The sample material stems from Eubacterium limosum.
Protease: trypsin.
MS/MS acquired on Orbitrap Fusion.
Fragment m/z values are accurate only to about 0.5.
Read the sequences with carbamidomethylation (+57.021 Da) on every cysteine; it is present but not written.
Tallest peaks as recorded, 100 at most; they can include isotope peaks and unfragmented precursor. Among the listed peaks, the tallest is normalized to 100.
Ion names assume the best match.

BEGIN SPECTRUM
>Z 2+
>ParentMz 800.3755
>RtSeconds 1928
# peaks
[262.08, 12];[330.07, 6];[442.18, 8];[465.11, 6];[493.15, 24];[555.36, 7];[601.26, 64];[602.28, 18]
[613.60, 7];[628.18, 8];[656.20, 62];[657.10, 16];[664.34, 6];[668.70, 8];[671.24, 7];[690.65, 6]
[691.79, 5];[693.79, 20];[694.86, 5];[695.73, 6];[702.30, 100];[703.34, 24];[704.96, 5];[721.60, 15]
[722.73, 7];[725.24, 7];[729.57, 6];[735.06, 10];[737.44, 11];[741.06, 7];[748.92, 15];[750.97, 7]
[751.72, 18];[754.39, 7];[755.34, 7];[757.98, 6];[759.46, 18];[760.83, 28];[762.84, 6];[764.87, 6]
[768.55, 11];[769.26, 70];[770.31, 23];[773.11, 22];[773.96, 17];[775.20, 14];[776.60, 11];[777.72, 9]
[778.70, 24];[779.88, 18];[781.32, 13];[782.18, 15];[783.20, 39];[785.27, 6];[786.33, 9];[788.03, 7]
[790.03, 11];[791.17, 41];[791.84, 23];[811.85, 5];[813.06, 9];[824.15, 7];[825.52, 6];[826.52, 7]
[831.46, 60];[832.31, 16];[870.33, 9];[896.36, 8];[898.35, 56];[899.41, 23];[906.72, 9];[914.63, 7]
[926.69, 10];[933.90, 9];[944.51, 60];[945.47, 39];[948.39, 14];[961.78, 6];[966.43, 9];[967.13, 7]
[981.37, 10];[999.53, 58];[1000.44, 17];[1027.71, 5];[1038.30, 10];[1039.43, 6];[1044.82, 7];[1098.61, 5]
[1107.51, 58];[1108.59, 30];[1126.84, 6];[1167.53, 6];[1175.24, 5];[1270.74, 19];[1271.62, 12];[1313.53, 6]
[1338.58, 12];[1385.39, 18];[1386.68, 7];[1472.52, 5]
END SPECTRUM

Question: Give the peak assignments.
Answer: y2 (262.08), b3 (330.07), a4 (465.11), b4 (493.15), y5 (601.26), y5 isotope (602.28), a5 (628.18), b5 (656.20), b5 isotope (657.10), y6 (702.30), y6 isotope (703.34), b6 (769.26), b6 isotope (770.31), precursor-H2O^2+ (791.17), y7 (831.46), y7 isotope (832.31), a7 (870.33), b7 (898.35), b7 isotope (899.41), y8 (944.51), y8 isotope (945.47), b8-H2O (981.37), b8 (999.53), b8 isotope (1000.44), y9 (1107.51), y9 isotope (1108.59), b11 (1338.58)

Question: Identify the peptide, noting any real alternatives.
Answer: DVDYYIETPLEDK
Assignment confidence: firm
Close rivals: none